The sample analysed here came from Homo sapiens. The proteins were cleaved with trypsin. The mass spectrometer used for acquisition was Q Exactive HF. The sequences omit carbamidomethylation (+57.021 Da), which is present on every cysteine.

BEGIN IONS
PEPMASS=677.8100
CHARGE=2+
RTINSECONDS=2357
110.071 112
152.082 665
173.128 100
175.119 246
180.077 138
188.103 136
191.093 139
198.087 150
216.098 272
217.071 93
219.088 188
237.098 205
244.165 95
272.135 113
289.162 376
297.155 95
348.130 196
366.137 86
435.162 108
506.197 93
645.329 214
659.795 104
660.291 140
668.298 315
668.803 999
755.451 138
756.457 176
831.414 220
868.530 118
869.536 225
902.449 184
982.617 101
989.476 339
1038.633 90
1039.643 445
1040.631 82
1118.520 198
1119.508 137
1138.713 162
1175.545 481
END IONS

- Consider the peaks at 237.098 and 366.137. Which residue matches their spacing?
  The distance between the peaks is 129.039, which fits the residue mass of glutamate (E), 129.043.

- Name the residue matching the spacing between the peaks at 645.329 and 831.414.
  That is a gap of 186.085, so it matches tryptophan (W) (residue mass 186.079).

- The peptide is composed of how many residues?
  11 residues long.

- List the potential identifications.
  [+42.0106]-HGESAWNLENR
Chance of being right: 90%

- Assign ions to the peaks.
  H immonium 110.071
a1 152.082
y1 175.119
b1 180.077
b2-H2O 219.088
b2 237.098
y2-NH3 272.135
y2 289.162
b3-H2O 348.130
b3 366.137
b4-H2O 435.162
b5-H2O 506.197
y5 645.329
parent-H2O 2+ 668.803
y6 831.414
y7 902.449
y8 989.476
y9 1118.520
y10 1175.545

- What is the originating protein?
  Phosphoglycerate mutase 1 (PGAM1, P18669), residues 11 to 21.

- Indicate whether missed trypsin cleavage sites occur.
  No, none.

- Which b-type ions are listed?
  b1, b2 and b3.

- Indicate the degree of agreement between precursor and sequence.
  From the calculated m/z, 677.8104, an error of -0.5 ppm follows.